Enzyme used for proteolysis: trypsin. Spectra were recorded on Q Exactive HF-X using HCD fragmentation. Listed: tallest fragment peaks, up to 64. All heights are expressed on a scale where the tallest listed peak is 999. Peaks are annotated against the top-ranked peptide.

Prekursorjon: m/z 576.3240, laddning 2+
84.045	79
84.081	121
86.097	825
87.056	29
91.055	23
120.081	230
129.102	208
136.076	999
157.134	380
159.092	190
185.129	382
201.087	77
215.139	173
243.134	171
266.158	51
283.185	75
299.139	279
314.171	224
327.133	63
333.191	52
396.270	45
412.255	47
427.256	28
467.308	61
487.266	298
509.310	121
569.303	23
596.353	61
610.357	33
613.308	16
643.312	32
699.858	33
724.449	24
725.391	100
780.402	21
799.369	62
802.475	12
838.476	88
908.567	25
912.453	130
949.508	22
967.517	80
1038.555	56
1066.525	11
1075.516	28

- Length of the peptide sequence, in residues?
  10 residues.

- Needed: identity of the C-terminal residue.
  Lysine, symbol K.

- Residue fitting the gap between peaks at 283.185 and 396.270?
  Measured gap 113.085 versus residue mass 113.084: a match to leucine or isoleucine (L/I).

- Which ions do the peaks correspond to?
  y2 283.185, y3 396.270, y4 467.308, y5 596.353, y6 725.391, y7 838.476, y8 967.517, y9 1038.555, b2 185.129, b3 314.171, b4 427.256, y2-NH3 266.158, y8-H2O 949.508, a2 157.134, int AE 201.087, int EL-CO 215.139, int EL 243.134, immonium E-H2O 84.045, immonium L/I 86.097

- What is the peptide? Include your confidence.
  LAELEEALQK(+8.01)
Chance of being right: 0.99

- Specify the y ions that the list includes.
  y2, y3, y4, y5, y6, y7, y8 and y9.